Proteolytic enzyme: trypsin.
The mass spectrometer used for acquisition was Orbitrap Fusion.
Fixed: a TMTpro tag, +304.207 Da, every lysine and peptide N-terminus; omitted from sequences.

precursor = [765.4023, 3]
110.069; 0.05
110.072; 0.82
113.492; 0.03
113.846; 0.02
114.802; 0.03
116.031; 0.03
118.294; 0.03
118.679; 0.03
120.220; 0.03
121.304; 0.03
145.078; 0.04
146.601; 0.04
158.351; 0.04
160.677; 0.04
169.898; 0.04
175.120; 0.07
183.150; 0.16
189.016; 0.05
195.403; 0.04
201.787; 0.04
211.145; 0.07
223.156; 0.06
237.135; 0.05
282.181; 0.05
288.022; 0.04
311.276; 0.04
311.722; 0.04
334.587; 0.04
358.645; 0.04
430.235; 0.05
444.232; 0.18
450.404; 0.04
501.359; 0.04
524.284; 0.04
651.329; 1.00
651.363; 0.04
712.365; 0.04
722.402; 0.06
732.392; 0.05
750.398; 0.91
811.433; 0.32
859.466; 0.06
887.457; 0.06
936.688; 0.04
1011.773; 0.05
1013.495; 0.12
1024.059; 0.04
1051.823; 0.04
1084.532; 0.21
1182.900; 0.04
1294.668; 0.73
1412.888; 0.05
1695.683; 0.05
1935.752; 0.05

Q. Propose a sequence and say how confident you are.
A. SSGDVHLPIASDVSTFTTR, probability 99%

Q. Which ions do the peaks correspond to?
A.
b4: 651.329
b5: 750.398
imm(H): 110.072
y12: 1294.668
y7: 811.433
y10: 1084.532
b6 2+: 444.232
internal-LP-CO: 183.150
y9: 1013.495
internal-LP: 211.145
y1: 175.120
b6: 887.457
a5: 722.402
a6: 859.466
b5-H2O: 732.392
internal-VH: 237.135
internal-PIA: 282.181
y4: 524.284
y6: 712.365

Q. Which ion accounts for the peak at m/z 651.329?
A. What appears at m/z 651.329 is b4, namely the first 4 residues (SSGD), charge 1+.